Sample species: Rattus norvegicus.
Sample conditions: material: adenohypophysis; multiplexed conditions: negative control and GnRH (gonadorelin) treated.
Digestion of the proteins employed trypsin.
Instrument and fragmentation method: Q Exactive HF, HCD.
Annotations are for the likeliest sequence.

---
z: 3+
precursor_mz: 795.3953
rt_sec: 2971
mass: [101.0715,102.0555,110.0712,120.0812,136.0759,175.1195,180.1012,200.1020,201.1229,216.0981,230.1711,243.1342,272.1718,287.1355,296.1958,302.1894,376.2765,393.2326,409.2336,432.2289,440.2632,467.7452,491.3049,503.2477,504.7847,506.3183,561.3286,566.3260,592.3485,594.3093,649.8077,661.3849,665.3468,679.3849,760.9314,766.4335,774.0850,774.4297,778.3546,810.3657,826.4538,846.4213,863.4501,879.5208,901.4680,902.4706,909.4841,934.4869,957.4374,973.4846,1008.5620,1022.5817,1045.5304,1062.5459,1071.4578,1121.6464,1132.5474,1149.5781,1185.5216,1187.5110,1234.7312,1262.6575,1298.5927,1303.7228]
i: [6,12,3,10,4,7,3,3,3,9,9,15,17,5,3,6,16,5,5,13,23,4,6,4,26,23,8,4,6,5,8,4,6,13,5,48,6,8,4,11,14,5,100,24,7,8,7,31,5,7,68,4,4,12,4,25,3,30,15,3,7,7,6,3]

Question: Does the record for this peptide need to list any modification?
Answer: Yes (a TMT 6/10/11-plex tag on the N-terminus, carbamidomethylation on C2, oxidation on M12 and a TMT 6/10/11-plex tag on K17).

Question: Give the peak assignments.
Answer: 376.2765 (y1 +K[TMT6plex]), 491.3049 (y2 +D), 592.3485 (y3 +T), 679.3849 (y4 +S), 826.4538 (y5 +F), 973.4846 (y6 +M[Oxidation]), 810.3657 (b5), 957.4374 (b6 +F), 1185.5216 (b9 +GGN), 1298.5927 (b10 +I), 909.4841 (y6-CH4SO), 120.0812 (imm. F), 230.1711 (tag ion)

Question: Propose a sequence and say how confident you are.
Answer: [TMT6plex]-TC[Carbamidomethyl]GFDFGGNIIM[Oxidation]FSTDK[TMT6plex]
Confidence in the match: 99%
Further peaks fit a co-eluting peptide: [TMT6plex]-YLPYLELLSQAPTANAHPR (3+), giving 175.1195 (y1), 272.1718 (y2), 409.2336 (y3), 506.3183 (b2), 594.3093 (y5), 665.3468 (y6), 766.4335 (b4), 863.4501 (y8), 879.5208 (b5), 934.4869 (y9), 1008.5620 (b6), 1062.5459 (y10), 1121.6464 (b7), 1149.5781 (y11), 1234.7312 (b8), 1262.6575 (y12)